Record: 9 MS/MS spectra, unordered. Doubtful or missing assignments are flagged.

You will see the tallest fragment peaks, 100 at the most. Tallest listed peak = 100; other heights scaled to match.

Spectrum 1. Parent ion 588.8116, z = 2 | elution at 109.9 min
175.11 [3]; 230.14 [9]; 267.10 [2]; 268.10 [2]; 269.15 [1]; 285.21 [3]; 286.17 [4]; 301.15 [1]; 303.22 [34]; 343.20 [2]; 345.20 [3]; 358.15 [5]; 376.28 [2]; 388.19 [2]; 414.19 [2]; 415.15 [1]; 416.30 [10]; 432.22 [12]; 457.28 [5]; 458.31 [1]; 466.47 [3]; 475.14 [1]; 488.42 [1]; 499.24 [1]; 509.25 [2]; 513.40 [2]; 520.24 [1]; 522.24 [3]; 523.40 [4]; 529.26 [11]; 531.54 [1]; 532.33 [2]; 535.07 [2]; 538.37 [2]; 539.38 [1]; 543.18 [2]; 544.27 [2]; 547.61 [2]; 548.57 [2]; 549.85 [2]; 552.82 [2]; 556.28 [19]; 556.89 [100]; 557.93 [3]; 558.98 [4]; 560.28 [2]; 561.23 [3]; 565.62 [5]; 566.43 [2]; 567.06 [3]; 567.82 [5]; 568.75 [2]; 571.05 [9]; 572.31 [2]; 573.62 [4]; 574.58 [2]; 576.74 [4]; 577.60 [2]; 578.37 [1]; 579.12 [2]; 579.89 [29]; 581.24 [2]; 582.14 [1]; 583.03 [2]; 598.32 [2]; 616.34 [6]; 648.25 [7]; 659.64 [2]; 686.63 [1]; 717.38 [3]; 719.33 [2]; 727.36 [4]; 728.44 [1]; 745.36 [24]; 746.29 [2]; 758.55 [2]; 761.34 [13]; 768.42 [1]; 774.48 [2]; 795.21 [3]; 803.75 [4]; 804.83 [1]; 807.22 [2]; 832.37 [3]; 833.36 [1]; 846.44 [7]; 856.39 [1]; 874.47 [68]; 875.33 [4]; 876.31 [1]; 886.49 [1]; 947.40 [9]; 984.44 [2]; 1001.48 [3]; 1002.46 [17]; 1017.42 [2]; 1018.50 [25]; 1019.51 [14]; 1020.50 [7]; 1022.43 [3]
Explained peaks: 175.11 y1; 285.21 y2-H2O; 286.17 y2-NH3; 303.22 y2; 414.19 y3-H2O; 416.30 b1; 432.22 y3; 529.26 b2; 543.18 y4-H2O; 561.23 y4; 579.89 p-H2O++; 616.34 b3; 648.25 y5; 717.38 a4; 727.36 b4-H2O; 728.44 b4-H2O M+1; 745.36 b4; 746.29 b4 M+1; 761.34 y6; 846.44 a5; 874.47 b5; 875.33 b5 M+1; 1002.46 b6
Peptide candidates:
  (tmt)-WLSEEQR | 0.90
Modified residues: a TMT 6/10/11-plex tag on the N-terminus
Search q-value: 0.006
Precursor neutral mass: 1175.609 Da

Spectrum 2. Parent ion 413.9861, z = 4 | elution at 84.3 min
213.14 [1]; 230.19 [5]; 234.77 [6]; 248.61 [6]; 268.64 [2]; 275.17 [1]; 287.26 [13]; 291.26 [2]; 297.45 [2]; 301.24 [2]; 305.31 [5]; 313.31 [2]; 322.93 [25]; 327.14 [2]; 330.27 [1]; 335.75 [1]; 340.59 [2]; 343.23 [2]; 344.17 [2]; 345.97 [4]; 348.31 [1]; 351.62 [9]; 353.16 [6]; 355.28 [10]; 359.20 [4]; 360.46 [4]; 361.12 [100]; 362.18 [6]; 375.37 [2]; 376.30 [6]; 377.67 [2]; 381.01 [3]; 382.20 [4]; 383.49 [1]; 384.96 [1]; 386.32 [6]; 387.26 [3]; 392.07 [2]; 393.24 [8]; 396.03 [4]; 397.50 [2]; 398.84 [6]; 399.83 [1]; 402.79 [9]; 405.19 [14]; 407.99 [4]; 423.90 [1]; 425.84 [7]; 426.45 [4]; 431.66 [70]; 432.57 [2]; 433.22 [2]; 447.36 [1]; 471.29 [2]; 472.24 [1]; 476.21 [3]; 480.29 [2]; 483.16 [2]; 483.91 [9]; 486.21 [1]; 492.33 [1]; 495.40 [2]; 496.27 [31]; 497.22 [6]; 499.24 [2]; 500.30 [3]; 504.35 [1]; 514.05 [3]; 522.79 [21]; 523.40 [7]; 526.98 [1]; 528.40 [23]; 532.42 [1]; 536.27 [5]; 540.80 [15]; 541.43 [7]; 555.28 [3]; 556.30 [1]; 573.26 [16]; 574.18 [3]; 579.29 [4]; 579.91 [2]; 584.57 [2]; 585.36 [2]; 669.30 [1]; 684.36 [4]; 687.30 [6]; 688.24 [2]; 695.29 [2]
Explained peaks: 287.26 y4++; 322.93 b4+++; 359.20 b1; 361.12 y2; 362.18 y2 M+1; 431.66 b7+++; 476.21 y3; 483.91 b4++; 496.27 b2; 497.22 b2 M+1; 522.79 y6++; 540.80 b5++; 573.26 y4; 574.18 y4 M+1; 687.30 y5; 688.24 y5 M+1
Peptide candidates:
  (tmt)-EHIK(tmt)NPDWR | 0.95
Modified residues: a TMT 6/10/11-plex tag on the N-terminus and a TMT 6/10/11-plex tag on K4
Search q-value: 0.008
Species: Rattus norvegicus
Precursor neutral mass: 1651.915 Da

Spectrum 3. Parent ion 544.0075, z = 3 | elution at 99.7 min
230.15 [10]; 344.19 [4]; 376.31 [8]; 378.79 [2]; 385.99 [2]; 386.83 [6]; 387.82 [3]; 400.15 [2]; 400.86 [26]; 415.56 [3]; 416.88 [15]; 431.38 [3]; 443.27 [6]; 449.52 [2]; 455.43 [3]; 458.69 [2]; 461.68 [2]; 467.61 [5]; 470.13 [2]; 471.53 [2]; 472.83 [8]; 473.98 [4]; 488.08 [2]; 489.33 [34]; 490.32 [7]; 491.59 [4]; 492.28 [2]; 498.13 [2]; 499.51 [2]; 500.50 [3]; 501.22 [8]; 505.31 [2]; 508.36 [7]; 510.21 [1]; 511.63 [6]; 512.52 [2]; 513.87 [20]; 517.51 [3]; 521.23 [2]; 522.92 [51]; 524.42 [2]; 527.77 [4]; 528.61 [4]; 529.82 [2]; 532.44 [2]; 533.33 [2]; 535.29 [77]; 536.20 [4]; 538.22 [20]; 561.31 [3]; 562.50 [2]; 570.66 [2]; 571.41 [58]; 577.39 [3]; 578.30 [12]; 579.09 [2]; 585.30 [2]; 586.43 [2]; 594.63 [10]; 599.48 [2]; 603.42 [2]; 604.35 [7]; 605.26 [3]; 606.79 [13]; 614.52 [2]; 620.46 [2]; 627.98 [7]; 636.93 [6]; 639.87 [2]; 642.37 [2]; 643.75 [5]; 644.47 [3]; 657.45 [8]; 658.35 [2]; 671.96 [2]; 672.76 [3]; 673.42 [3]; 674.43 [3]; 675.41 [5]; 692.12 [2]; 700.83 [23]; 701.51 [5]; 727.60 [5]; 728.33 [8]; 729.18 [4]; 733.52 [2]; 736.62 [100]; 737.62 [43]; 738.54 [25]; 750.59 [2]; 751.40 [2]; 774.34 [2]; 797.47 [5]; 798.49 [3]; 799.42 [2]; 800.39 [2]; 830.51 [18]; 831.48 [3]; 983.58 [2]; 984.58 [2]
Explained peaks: 344.19 b1; 376.31 y1; 400.86 b3++; 443.27 b2; 489.33 y2; 490.32 y2 M+1; 513.87 b5++; 538.22 p-H2O+++; 571.41 b6++; 594.63 y6++; 604.35 y3; 605.26 y3 M+1; 733.52 y4; 800.39 b3; 830.51 y5; 831.48 y5 M+1
Peptide candidates:
  (tmt)-NVK(tmt)PEDIK(tmt) | 0.95
Modified residues: a TMT 6/10/11-plex tag on the N-terminus, a TMT 6/10/11-plex tag on K3 and a TMT 6/10/11-plex tag on K8
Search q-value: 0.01
Species: Rattus norvegicus
Precursor neutral mass: 1629.001 Da

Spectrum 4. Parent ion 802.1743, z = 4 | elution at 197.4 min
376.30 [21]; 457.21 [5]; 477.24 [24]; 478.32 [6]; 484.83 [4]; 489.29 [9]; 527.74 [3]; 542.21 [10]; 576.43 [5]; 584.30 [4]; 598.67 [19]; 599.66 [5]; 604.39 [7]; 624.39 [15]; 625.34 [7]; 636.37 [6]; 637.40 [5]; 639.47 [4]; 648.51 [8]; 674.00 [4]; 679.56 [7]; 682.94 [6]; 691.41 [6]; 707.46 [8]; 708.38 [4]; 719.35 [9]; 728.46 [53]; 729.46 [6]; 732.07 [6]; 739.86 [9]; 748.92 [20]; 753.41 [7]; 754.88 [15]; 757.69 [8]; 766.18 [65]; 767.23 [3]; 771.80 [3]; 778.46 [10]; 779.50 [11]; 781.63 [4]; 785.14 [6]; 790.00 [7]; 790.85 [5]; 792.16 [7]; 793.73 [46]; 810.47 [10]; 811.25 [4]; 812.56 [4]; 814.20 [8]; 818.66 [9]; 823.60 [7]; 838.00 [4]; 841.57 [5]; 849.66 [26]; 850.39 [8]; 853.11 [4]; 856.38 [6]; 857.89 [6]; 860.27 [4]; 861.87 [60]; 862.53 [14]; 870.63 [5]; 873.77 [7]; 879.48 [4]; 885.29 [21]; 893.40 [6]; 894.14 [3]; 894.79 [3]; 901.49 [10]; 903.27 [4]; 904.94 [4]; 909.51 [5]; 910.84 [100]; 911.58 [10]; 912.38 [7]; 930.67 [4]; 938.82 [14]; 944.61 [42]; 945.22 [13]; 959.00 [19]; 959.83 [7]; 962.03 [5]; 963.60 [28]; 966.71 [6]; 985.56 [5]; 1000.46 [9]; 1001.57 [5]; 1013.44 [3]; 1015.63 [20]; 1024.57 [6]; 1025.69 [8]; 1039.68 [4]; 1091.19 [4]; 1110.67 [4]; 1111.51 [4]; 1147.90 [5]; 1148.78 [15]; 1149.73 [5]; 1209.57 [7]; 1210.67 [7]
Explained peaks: 376.30 y1; 477.24 y2; 478.32 y2 M+1; 598.67 b14+++; 624.39 y3; 625.34 y3 M+1; 728.46 b17+++; 753.41 y4; 810.47 y5; 818.66 b20+++; 861.87 b21+++; 901.49 b6; 910.84 b22+++; 911.58 y6; 912.38 y6 M+1; 944.61 b23+++; 1024.57 y7
Peptide candidates:
  (tmt)-LSTIC(cam)PGHVHSNIFQNFITGEFTK(tmt) | 0.90
Modified residues: a TMT 6/10/11-plex tag on the N-terminus, carbamidomethylation on C5 and a TMT 6/10/11-plex tag on K24
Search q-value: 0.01
Species: Rattus norvegicus
Precursor neutral mass: 3204.668 Da

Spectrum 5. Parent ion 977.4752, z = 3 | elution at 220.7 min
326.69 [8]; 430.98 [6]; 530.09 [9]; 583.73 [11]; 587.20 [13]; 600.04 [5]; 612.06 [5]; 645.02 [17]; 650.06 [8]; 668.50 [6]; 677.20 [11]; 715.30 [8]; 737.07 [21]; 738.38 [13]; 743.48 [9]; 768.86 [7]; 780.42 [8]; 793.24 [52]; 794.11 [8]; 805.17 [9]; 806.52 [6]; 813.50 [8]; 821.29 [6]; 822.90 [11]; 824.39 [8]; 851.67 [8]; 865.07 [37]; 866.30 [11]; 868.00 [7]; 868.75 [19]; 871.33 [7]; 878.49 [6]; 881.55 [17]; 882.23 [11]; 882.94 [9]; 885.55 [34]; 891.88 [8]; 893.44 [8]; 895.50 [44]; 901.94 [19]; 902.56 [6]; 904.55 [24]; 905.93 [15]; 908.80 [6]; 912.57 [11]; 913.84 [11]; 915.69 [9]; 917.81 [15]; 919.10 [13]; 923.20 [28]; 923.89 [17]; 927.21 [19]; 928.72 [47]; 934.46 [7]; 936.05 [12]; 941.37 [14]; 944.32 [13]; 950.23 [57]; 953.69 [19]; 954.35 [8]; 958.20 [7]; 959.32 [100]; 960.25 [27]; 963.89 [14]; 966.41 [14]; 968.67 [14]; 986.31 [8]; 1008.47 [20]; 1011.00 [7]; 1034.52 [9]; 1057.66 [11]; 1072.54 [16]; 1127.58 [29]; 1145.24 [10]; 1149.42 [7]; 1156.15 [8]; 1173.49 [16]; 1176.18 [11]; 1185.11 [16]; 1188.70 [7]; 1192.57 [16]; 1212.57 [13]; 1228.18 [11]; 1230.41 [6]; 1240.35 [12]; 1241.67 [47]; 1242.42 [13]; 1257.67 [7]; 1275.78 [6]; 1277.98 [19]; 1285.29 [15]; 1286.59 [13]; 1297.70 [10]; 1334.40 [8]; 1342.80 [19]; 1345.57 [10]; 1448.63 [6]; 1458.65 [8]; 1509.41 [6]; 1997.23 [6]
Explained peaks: nothing assigned
Peptide candidates: no confident match
Precursor neutral mass: 2929.404 Da

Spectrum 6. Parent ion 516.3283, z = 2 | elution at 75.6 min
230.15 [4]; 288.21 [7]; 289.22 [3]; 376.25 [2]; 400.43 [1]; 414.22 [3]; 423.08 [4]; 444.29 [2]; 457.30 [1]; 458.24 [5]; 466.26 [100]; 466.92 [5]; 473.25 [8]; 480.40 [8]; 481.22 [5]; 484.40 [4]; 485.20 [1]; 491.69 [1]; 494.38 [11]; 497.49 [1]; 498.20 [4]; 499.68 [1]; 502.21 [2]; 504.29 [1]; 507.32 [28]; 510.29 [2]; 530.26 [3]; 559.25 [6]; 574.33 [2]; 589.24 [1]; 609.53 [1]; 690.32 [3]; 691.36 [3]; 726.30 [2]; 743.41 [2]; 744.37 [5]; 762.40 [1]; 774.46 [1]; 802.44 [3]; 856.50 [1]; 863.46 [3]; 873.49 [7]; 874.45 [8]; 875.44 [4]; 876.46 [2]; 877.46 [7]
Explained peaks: nothing assigned
Peptide candidates: unidentified
Precursor neutral mass: 1030.642 Da

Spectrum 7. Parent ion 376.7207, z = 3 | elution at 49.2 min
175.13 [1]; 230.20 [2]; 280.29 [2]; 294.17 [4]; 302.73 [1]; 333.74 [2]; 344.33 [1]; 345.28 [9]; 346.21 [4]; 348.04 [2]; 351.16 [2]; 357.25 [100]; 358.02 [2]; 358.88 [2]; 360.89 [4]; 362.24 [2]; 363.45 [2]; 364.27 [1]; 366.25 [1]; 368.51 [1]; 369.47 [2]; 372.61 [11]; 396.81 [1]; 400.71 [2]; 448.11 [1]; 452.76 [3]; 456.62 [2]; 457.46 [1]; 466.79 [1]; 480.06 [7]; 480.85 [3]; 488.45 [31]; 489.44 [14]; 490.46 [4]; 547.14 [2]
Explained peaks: nothing assigned
Peptide candidates: none found
Precursor neutral mass: 1127.140 Da

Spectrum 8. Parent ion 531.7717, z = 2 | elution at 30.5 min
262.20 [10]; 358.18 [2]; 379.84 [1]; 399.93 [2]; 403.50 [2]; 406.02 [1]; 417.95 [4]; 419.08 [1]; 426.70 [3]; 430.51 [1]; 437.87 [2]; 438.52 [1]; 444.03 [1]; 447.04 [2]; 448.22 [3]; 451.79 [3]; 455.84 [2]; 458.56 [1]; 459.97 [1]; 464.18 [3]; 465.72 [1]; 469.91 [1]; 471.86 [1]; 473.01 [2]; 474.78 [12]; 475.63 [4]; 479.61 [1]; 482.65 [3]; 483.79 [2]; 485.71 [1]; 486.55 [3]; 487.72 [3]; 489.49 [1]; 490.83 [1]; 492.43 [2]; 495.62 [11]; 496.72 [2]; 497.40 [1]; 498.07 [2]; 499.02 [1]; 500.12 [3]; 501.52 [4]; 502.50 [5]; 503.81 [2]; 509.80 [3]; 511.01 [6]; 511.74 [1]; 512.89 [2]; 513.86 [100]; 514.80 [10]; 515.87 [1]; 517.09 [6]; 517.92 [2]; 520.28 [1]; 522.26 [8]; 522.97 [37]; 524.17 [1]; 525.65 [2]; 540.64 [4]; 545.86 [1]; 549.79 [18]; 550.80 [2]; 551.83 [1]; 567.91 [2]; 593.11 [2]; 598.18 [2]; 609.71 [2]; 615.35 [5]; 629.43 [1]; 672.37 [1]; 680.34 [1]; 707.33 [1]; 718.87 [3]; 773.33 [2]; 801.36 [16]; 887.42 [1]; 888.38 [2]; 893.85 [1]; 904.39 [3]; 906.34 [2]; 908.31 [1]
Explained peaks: 262.20 y2; 448.22 y4; 522.97 p-H2O++; 615.35 b3; 801.36 b5
Peptide candidates:
  (tmt)-QQEGESR | 0.70
Precursor neutral mass: 1061.529 Da

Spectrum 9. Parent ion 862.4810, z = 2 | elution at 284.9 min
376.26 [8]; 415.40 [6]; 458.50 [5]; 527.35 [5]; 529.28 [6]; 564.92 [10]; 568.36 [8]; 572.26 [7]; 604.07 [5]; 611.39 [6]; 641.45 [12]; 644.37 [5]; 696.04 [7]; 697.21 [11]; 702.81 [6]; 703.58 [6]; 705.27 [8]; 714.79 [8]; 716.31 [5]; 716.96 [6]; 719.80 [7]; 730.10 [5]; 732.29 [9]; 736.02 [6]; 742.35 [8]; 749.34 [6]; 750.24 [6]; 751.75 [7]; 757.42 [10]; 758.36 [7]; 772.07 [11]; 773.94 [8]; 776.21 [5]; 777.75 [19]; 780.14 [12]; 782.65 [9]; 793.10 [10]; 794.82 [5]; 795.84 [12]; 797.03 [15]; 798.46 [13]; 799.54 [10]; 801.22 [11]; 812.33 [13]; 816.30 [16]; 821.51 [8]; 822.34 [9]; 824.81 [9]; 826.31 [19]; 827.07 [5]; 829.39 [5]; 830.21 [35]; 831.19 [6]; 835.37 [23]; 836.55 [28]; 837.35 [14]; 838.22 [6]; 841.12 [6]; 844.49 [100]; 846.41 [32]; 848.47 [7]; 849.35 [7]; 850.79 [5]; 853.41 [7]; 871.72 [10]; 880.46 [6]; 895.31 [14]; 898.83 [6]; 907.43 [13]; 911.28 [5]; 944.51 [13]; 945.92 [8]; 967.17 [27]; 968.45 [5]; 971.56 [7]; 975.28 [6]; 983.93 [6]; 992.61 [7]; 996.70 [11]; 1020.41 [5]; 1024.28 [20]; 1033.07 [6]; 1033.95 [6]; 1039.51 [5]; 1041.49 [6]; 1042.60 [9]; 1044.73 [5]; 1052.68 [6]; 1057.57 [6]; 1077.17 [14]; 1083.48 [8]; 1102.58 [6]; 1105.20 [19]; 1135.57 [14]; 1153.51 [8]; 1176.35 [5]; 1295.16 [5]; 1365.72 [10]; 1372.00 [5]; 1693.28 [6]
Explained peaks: nothing assigned
Peptide candidates: unidentified
Precursor neutral mass: 1722.947 Da

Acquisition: The sample was obtained from Rattus norvegicus. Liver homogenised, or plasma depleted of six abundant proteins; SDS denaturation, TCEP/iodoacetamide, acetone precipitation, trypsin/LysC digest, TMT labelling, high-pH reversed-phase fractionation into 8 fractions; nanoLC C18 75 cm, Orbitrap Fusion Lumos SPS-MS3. Recorded for this sample: strain: Han Wistar (RjHan:WI); time: 12 weeks on diet; diet: CDAA and CSAA animals mixed in one TMT plex. The peptides come from proteins digested with trypsin. Precursors were fragmented using CID; instrument: Orbitrap Fusion Lumos. MS2 resolution: low (0.5 m/z tolerance).